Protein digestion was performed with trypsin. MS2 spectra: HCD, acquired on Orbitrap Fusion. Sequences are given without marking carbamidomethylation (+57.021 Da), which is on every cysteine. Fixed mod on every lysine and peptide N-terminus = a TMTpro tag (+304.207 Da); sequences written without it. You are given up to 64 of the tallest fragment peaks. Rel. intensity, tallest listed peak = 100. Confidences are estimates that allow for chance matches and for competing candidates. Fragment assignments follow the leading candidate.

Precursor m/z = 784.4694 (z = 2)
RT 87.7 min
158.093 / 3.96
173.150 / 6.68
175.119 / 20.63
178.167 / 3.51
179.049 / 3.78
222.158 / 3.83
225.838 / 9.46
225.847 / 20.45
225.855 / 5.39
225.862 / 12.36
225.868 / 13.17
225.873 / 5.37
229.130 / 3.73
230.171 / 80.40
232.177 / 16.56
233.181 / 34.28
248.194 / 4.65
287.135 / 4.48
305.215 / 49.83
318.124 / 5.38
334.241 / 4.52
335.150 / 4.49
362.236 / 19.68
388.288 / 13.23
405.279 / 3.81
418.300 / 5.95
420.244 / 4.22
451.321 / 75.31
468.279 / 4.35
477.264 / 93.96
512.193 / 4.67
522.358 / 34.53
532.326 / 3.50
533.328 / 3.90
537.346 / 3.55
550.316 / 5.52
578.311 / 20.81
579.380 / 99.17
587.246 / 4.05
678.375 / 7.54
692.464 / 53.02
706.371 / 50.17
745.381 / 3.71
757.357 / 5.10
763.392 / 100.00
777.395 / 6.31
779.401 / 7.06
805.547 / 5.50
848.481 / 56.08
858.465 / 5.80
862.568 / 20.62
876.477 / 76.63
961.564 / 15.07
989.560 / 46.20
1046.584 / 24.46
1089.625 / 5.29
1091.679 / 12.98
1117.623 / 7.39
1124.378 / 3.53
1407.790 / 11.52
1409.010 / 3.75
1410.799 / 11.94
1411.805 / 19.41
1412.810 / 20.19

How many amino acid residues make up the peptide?
The peptide has 10 residues.

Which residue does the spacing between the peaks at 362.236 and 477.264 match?
The observed gap, 115.028, agrees with the residue mass of aspartate (D), 115.027.

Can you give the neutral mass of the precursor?
It is 1566.924 Da, since (m/z − 1.00728) × 2 gives that value.

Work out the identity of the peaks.
internal TQG (287.135); cleaved tag (305.215); a1 (334.241); b1 (362.236); y1 (451.321); b2 (477.264); y2 (522.358); a3 (550.316); b3 (578.311); y3 (579.380); a4 (678.375); y4 (692.464); b4 (706.371); b5-H2O (745.381); b5 (763.392); y5 (805.547); a6 (848.481); b6-H2O (858.465); y6 (862.568); b6 (876.477); a7 (961.564); b7 (989.560); b8 (1046.584); a9 (1089.625); y8 (1091.679); b9 (1117.623)

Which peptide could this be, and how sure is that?
1. GDTQGLLGAK - high

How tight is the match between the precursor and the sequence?
+1.0 ppm, based on a calculated m/z of 784.4686.

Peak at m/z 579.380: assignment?
The peak at m/z 579.380 belongs to y3, i.e. the last 3 residues (GAK), charge 1+.

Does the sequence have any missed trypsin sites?
None.